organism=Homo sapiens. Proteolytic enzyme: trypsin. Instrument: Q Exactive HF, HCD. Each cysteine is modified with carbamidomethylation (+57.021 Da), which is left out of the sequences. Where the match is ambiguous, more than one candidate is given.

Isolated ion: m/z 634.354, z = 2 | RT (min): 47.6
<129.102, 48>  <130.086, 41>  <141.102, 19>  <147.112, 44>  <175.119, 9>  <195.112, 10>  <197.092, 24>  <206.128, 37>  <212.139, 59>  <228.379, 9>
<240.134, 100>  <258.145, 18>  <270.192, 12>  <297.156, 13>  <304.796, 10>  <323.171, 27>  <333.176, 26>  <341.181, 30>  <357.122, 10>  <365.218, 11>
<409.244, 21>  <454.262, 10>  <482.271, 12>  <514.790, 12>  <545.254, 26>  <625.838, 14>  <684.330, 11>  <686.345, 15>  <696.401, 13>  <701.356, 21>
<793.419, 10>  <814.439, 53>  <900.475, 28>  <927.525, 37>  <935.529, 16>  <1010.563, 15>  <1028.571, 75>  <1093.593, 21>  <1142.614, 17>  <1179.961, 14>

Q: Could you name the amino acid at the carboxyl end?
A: It is lysine (K).

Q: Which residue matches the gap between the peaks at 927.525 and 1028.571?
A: Spacing 101.046 -> threonine (T), residue mass 101.048.

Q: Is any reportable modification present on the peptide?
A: Yes (an acetaldehyde adduct on the N-terminus).

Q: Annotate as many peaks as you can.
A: 129.10 = y1-H2O | 130.09 = y1-NH3 | 147.11 = y1 | 212.14 = a2 | 240.13 = b2 | 258.15 = y2-H2O | 270.19 = internal-IR | 323.17 = b3-H2O | 333.18 = y3 | 341.18 = b3 | 454.26 = b4 | 482.27 = internal-IRPD | 514.79 = y9++ | 545.25 = y5 | 625.84 = prec-NH3++ | 684.33 = y6-NH3 | 701.36 = y6 | 814.44 = y7 | 927.53 = y8 | 935.53 = b8 | 1010.56 = y9-H2O | 1028.57 = y9 | 1142.61 = y10

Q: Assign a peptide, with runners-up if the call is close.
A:
1) [Delta:H(2)C(2)]-VNTLIRPDGEK 85%

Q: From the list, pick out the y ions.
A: y1, y3, y5, y6, y7, y8, y9 and y10.

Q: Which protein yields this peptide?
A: Large ribosomal subunit protein uL23 (RPL23A, P62750), residues 124 to 134.